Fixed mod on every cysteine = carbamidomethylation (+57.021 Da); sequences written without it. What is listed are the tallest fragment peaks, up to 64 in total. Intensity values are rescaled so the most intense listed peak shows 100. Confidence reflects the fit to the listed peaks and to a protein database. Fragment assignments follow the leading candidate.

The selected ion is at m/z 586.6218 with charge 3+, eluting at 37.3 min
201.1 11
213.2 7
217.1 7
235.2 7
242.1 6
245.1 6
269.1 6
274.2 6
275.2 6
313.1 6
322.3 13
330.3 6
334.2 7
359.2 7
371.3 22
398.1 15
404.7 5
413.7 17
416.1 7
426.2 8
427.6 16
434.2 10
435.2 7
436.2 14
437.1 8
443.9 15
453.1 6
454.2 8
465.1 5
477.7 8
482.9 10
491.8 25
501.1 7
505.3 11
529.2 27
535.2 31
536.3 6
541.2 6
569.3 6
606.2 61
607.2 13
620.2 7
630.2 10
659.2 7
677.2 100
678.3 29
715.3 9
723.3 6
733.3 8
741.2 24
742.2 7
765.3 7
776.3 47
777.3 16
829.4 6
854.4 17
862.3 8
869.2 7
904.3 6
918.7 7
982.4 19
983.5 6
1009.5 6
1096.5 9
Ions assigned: y2 = 274.2; b6++ = 371.3; b3 = 398.1; y3-H2O = 416.1; b7++ = 427.6; y3 = 434.2; b8++ = 491.8; b4 = 529.2; y4 = 535.2; y4 13C = 536.3; b9++ = 541.2; y5 = 606.2; y5 13C = 607.2; y6 = 677.2; y6 13C = 678.3; b6-H2O = 723.3; b6 = 741.2; b6 13C = 742.2; y7 = 776.3; y7 13C = 777.3; b7 = 854.4; y8 = 904.3; b8 = 982.4; b8 13C = 983.5
Top candidate: IM[+15.9949]HMPDLQVAATCVR
Chance of being right: 0.75
Other possibilities: IMHM[+15.9949]PDLQVAATCVR [0.25]
These differ only in where the modification sits.
From protein: Aspartate-semialdehyde dehydrogenase (asd, Q04797)
Position in protein: 229-243
Organism: Bacillus subtilis

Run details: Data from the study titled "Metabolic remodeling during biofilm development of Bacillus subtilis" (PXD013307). The specimen is from Bacillus subtilis subsp. subtilis NCIB 3610 = ATCC 6051 = DSM 10. The protease used was trypsin. These are HCD spectra. The fragment scans are low resolution (about ±0.5 m/z).